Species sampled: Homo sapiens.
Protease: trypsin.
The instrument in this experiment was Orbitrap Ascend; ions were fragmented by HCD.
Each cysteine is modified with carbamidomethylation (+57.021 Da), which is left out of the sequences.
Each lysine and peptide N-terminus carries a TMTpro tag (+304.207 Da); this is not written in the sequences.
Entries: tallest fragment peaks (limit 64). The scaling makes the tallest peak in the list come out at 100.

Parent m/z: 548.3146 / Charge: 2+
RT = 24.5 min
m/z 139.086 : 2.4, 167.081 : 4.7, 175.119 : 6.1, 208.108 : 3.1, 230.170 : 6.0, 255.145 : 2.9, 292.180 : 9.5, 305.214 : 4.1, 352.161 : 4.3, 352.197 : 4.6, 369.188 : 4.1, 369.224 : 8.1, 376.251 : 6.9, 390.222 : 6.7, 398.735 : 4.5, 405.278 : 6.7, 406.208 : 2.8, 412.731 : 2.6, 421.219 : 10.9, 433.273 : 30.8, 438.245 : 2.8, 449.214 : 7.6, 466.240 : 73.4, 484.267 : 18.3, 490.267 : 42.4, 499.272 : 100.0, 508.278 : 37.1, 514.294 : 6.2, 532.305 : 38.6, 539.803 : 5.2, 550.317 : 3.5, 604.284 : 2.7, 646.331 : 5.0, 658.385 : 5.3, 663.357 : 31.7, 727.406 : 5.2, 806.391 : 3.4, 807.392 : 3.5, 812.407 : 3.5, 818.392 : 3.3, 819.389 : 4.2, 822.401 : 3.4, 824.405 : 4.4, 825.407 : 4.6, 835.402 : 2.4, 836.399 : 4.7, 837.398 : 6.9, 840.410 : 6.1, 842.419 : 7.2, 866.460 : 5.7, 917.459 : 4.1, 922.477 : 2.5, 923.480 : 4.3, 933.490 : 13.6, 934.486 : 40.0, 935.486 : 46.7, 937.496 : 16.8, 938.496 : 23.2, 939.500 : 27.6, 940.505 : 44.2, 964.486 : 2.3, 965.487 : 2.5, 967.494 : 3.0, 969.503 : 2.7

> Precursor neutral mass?
1094.615 Da, which is the difference m/z − 1.00728 multiplied by 2.

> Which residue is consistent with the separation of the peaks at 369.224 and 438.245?
It works out to 69.021, which fits serine (S) with dehydration (residue mass 69.021).

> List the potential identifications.
QPQS[-18.0106]PPR (90%)

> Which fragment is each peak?
175.119 y1, 369.224 y3, 438.245 y4, 663.357 y6, 433.273 b1, 658.385 b3, 727.406 b4, 255.145 y2-NH3, 352.197 y3-NH3, 421.219 y4-NH3, 646.331 y6-NH3, 405.278 a1, 539.803 prec-NH3^2, 305.214 whole tag

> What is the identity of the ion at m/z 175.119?
m/z 175.119, ion y1, the last residue (R), charge 1+.